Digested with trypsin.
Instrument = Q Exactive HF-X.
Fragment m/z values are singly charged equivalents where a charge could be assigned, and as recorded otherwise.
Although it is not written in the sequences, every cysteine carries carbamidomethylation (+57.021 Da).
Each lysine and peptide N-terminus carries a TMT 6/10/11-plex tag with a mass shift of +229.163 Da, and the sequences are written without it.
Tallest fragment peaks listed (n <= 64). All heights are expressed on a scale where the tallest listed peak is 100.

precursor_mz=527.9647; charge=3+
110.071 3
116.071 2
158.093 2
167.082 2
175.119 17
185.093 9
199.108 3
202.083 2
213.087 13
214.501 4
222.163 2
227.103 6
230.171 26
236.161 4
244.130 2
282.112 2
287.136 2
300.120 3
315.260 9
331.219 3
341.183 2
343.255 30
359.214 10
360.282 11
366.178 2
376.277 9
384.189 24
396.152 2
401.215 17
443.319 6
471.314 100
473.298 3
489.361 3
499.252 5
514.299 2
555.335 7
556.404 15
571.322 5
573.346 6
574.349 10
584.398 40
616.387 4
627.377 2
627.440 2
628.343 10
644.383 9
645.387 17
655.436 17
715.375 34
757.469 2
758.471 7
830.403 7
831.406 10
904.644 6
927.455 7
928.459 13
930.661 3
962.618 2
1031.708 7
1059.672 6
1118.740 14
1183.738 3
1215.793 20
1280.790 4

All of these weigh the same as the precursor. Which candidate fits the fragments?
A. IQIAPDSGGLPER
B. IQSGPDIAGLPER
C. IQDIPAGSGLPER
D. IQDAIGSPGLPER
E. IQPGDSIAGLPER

A.

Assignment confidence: secure
Fragment assignments: y1-17 (158.093), y1 (175.119), internal-PD-28 (185.093), internal-PE-28 (199.108), internal-SGG (202.083), internal-PD (213.087), internal-PE (227.103), tag ion (230.171), internal-PDS-18 (282.112), y2-17 (287.136), internal-PDS (300.120), a1 (315.260), b1 (343.255), y3-17 (384.189), y3 (401.215), a2 (443.319), b2 (471.314), y4 (514.299), a3 (556.404), y5 (571.322), b3 (584.398), a4 (627.440), y6 (628.343), b4 (655.436), y7 (715.375), y8 (830.403), y9 (927.455)